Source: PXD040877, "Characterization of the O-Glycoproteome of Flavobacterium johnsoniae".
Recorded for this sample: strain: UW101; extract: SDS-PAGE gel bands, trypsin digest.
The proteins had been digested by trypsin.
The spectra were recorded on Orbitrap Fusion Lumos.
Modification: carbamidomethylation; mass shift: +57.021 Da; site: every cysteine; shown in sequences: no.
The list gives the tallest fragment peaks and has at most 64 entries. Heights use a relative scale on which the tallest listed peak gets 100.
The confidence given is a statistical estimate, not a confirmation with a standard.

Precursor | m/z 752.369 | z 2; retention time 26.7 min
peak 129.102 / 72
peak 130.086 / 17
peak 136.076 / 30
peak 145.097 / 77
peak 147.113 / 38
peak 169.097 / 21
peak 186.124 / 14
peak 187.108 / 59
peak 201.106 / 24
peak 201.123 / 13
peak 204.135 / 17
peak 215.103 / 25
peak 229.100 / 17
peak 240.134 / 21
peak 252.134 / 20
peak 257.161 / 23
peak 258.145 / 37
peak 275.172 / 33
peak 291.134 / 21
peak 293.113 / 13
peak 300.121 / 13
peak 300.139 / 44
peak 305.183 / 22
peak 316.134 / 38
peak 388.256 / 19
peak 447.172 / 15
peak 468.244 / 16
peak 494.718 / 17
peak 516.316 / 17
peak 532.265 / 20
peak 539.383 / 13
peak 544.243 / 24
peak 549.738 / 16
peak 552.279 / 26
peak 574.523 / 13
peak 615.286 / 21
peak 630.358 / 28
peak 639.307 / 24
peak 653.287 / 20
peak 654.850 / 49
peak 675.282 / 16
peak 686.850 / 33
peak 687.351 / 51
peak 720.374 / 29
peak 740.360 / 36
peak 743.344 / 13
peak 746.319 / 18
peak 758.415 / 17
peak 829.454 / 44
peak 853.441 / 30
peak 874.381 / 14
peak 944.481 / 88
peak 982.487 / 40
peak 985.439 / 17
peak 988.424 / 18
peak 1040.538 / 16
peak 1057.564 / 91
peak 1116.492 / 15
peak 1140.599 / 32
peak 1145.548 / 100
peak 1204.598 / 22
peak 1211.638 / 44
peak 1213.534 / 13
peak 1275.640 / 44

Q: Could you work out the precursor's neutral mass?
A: (m/z − 1.00728) × 2 = 1502.723 Da.

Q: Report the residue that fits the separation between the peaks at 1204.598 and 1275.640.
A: The distance between the peaks is 71.042, which fits the residue mass of alanine (A), 71.037.

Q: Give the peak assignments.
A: 147.113 = y1, 275.172 = y2, 388.256 = y3, 516.316 = y4, 630.358 = y5, 758.415 = y6, 829.454 = y7, 944.481 = y8, 1057.564 = y9, 1204.598 = y10, 1275.640 = y11, 686.850 = y12 2+, 229.100 = b2, 300.139 = b3, 447.172 = b4, 675.282 = b6, 746.319 = b7, 874.381 = b8, 988.424 = b9, 1116.492 = b10, 129.102 = y1-H2O, 130.086 = y1-NH3, 257.161 = y2-H2O, 258.145 = y2-NH3, 1040.538 = y9-NH3, 1140.599 = y10-CH4SO, 1211.638 = y11-CH4SO, 654.850 = y12-CH4SO 2+, 201.106 = a2, 720.374 = prec-CH4SO 2+, 316.134 = int PAM[Oxidation], 544.243 = int PAM[Oxidation]LD, 687.351 = y12 2+ isotope

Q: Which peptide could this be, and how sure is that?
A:
- MPAM[Oxidation]LDAQNQLQK | almost certain, 99%